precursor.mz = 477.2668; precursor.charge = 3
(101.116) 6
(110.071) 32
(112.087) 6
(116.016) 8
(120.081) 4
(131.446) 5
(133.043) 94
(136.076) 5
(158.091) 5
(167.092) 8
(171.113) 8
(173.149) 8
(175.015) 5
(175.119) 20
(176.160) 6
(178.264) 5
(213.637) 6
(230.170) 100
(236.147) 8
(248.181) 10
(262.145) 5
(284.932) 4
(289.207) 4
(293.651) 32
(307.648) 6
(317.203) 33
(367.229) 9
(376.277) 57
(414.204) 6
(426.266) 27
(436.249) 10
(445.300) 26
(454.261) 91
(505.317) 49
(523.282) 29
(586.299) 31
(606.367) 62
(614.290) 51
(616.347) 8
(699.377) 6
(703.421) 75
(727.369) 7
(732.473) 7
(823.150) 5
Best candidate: [TMT6plex]-SHC[Carbamidomethyl]LPTEK[TMT6plex] (confidence 99%)
Calculated mass: 1428.7801 Da | Explained intensity: 74% | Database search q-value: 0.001 | Termini: one end was not made by the enzyme | Order not fixed by the main ion series: none
Fragment matches:
- 110.071: imm(H)
- 133.043: imm(C(cam))
- 230.170: whole tag
- 289.207: a1
- 307.648: b3(2+)
- 317.203: b1
- 376.277: y1
- 426.266: a2
- 436.249: b2-H2O
- 454.261: b2
- 505.317: y2
- 586.299: a3
- 606.367: y3
- 614.290: b3
- 699.377: a4
- 703.421: y4
- 727.369: b4

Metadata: In terms of species, the sample is from Homo sapiens. Sample conditions: material: lysate mix of HEK293, K-562, HepG2 cells and placenta; method: kinobeads pull-down, TMT labelled. The protein sample was treated with trypsin for digestion.